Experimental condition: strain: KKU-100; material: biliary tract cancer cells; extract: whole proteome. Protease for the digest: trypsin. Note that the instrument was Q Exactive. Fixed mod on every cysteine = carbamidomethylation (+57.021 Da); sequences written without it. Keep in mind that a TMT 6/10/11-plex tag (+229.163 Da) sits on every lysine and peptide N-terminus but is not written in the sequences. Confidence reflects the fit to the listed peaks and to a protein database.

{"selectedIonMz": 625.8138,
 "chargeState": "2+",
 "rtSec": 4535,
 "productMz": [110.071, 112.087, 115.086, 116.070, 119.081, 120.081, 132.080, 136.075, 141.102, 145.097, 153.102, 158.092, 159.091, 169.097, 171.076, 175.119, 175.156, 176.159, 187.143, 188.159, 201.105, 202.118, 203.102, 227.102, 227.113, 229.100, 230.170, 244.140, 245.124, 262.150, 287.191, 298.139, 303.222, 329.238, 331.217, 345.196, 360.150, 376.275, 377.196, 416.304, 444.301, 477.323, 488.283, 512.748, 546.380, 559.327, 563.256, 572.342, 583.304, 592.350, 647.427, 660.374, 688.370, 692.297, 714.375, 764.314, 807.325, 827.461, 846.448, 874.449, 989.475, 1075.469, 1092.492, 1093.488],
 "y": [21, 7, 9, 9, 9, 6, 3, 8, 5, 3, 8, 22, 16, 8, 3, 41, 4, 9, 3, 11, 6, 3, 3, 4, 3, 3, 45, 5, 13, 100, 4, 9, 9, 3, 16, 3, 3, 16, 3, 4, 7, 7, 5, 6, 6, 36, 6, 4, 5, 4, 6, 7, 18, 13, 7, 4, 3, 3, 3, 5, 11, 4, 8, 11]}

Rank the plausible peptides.
TLN[+0.9840]EWDSR (0.99)

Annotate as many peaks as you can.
{"y2": 262.150, "tag ion": 230.170, "y1": 175.119, "b3": 559.327, "y1-NH3": 158.092, "b4": 688.370, "imm W": 159.091, "b1": 331.217, "y5": 692.297, "y2-NH3": 245.124, "b6": 989.475, "a1": 303.222, "b2": 444.301, "a4": 660.374, "imm R-NH3": 112.087, "y4": 563.256, "y2-H2O": 244.140, "b5": 874.449, "a2": 416.304, "y3-NH3": 360.150, "y6": 807.325}